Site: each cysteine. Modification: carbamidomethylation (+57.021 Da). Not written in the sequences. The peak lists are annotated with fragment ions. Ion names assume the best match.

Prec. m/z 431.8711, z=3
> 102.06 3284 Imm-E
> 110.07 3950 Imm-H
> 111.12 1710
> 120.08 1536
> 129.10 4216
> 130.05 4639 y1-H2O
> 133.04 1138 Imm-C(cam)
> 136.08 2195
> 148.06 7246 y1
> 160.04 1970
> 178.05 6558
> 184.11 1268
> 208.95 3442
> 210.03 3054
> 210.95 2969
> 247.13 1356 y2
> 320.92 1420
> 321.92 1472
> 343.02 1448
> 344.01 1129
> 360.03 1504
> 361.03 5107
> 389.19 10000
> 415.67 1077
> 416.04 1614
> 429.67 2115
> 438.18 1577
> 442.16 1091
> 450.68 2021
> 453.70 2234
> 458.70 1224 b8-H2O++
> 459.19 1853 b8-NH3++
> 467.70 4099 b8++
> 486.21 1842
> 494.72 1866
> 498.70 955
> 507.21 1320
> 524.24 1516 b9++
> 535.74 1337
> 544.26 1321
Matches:
  NQHLCGSHLVE, 0.90
Theoretical neutral mass: 1292.5932 Da; Precursor mass error: -1.3 ppm; Bonds covered: 3 of 10; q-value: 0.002; Precursor neutral mass: 1292.591 Da; Order taken from the database: N1-H8

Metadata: Sample source (organism): Homo sapiens. Sample details: genotype: CPE knockout. The workflow contained no protease digestion step. The instrument was Orbitrap Exploris 480.